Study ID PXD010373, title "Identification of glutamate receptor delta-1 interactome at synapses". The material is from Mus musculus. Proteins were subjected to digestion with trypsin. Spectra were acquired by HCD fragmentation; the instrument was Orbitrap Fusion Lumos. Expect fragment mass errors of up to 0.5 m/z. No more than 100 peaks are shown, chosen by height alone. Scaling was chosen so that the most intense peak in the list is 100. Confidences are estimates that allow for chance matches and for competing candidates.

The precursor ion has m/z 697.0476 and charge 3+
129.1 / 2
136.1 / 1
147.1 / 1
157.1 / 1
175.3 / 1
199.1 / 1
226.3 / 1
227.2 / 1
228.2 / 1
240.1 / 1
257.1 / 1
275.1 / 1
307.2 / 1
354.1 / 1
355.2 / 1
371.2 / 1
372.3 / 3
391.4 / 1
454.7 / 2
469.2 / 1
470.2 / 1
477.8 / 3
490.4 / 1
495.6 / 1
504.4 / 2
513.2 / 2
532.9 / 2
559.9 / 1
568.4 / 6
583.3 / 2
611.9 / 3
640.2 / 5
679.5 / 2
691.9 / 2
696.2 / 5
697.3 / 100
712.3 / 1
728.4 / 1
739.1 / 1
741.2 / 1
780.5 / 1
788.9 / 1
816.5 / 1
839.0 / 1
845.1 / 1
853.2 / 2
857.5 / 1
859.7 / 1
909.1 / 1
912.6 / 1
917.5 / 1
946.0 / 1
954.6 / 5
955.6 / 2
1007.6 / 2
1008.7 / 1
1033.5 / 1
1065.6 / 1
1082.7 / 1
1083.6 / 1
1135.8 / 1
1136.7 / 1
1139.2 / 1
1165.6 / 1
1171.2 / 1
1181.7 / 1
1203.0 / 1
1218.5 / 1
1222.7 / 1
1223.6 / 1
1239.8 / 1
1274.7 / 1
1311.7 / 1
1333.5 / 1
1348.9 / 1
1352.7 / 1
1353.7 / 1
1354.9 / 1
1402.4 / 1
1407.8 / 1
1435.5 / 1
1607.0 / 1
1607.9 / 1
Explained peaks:
147.1  y1
275.1  y2
372.3  y3
307.2  y6 2+
728.4  y7
857.5  y8
954.6  y9
477.8  y9 2+
1082.7  y10
1181.7  y11
1607.9  y15
853.2  y16 2+
917.5  y17 2+
611.9  y17 3+
1007.6  b9
504.4  b9 2+
1135.8  b10
568.4  b10 2+
739.1  b13 2+
859.7  b16 2+
354.1  y3-H2O
1065.6  y10-NH3
532.9  y10-H2O 2+
240.1  b2-NH3
495.6  b9-H2O 2+
955.6  y9 M+1
1008.7  b9 M+1
1083.6  y10 M+1
Best hit: KQKPPEAEVQPEDGALPKK [0.99]
Mods: none | Calculated monoisotopic mass: 2088.1215 Da | Precursor mass error: -0.3 ppm | Protein: A-kinase anchor protein 5 (Akap5, D3YVF0) | Neutral mass: 2088.121 Da